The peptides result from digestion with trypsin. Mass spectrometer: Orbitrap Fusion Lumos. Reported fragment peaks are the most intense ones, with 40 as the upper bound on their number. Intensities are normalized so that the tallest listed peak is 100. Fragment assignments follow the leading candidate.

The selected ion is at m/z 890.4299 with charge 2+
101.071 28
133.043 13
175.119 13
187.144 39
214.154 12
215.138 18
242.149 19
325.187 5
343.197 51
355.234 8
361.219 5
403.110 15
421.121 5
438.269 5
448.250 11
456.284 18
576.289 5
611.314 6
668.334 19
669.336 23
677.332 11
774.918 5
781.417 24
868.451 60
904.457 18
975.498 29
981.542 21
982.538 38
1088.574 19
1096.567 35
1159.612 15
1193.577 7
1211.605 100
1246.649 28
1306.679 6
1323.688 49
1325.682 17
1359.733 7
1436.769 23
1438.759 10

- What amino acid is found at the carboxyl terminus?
  That is arginine (R).

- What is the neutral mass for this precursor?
  Neutral mass = 2 × (m/z − 1.00728) = 1778.845 Da.

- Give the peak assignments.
  * 175.119 = y1 +R
* 576.289 = y4 +WQS
* 677.332 = y5 +T
* 904.457 = y7 +NL
* 975.498 = y8 +A
* 1088.574 = y9 +L
* 1159.612 = y10 +A
* 1246.649 = y11 +S
* 1359.733 = y12 +L
* 421.121 = b3 +EMC[Carbamidomethyl]
* 403.110 = b3-18
* 101.071 = imm. Q
* 133.043 = imm. C(cam)

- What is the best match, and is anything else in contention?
    EMC[Carbamidomethyl]LSALANLTWQSR, probability 0.99